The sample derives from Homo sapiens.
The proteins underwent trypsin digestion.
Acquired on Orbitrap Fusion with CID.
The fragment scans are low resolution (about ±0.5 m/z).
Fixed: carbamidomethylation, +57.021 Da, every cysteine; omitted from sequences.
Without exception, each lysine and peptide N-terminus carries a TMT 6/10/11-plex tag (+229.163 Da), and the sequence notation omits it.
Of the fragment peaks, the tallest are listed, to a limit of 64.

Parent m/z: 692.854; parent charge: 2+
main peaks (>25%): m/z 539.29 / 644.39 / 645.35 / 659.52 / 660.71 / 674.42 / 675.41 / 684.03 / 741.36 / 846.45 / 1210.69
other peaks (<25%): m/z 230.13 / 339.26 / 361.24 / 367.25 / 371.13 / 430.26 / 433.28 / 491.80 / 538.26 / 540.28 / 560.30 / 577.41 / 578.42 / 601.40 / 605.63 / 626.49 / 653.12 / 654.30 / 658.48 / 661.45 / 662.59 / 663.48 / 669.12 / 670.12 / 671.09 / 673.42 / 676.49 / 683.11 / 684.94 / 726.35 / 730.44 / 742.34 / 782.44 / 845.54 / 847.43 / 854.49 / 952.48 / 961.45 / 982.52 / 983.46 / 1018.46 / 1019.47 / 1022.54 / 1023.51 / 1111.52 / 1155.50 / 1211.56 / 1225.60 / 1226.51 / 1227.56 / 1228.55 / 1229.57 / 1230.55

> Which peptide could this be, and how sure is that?
HGDSDLQLDR (0.99)

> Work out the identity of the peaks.
339.26 a1, 367.25 b1, 491.80 b7²⁺, 539.29 b3, 540.28 b3 13C, 644.39 y5, 645.35 y5 13C, 684.03 precursor-H2O²⁺, 741.36 b5, 846.45 y7, 847.43 y7 13C, 854.49 b6, 961.45 y8, 982.52 b7, 983.46 b7 13C, 1018.46 y9, 1019.47 y9 13C, 1210.69 b9, 1211.56 b9 13C